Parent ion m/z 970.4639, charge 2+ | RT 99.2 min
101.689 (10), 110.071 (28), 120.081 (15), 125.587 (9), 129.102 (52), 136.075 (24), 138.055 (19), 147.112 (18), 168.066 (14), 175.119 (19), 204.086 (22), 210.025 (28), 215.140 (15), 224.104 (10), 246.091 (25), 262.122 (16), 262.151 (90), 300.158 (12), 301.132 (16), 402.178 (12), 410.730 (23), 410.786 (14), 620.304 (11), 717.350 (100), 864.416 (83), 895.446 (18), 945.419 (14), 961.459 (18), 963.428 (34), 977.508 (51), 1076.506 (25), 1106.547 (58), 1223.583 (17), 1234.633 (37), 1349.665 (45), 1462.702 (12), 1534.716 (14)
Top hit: GMGMTLDKEIFPAATDSR (99%)
Molecular formula: C82H134N22O28S2 | Calculated mass: 1938.9179 Da | Precursor mass error: -2.4 ppm | Backbone bonds with an ion: 11 of 17 | Specificity: one end was not made by the enzyme | Order not shown by the fragments: G1-G3, M4-L6, T15-D16
What each peak is:
- y1, 175.119
- y2, 262.151
- y6, 620.304
- y7, 717.350
- y8, 864.416
- y9, 977.508
- y10, 1106.547
- y11, 1234.633
- y12, 1349.665
- b3, 246.091
- b9, 963.428
- b10, 1076.506
- b11, 1223.583
- b14, 1462.702
- b9-H2O, 945.419
- parent-H2O^2+, 961.459
- internal TL, 215.140
- Imm-F, 120.081

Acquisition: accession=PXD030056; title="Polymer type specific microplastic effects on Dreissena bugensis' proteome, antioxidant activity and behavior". Source species: Dreissena rostriformis bugensis. Conditions of this sample: material: digestive gland. Digestion was done with trypsin. Data were collected on Q Exactive HF-X.